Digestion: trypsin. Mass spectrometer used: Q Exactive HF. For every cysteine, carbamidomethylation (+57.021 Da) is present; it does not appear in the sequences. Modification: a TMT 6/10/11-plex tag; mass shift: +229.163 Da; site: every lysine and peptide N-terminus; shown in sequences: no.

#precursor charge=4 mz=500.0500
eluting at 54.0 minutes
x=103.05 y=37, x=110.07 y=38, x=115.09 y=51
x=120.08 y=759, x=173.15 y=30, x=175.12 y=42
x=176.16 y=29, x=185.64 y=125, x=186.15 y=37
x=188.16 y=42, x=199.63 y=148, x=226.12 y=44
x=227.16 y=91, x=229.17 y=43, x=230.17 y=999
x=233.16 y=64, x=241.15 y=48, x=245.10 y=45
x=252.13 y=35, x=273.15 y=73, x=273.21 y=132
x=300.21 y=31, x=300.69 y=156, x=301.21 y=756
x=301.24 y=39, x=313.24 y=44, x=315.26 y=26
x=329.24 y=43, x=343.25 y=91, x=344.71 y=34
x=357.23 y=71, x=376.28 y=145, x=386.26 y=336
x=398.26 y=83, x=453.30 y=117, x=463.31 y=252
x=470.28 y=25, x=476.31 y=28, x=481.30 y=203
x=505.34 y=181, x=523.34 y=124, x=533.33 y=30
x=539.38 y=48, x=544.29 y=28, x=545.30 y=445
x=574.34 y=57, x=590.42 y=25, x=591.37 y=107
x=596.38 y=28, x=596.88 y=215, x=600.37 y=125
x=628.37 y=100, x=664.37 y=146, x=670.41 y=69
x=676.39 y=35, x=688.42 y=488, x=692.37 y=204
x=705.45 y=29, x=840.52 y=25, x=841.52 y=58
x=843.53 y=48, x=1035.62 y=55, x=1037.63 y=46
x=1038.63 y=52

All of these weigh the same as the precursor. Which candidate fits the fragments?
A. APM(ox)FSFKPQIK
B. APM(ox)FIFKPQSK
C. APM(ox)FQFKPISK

Best fit: B

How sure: 90%
Identified fragments:
120.08,imm(F)
226.12,internal PQ
230.17,tag ion
245.10,internal PM(ox)
273.21,a1
301.21,b1
344.71,y4++
376.28,y1
398.26,b2
463.31,y2
481.30,b3-CH4SO
505.34,internal FK
523.34,y5++
545.30,b3
574.34,y3-NH3
591.37,y3
596.88,y6++
628.37,b4-CH4SO
664.37,a4
670.41,y4-H2O
688.42,y4
692.37,b4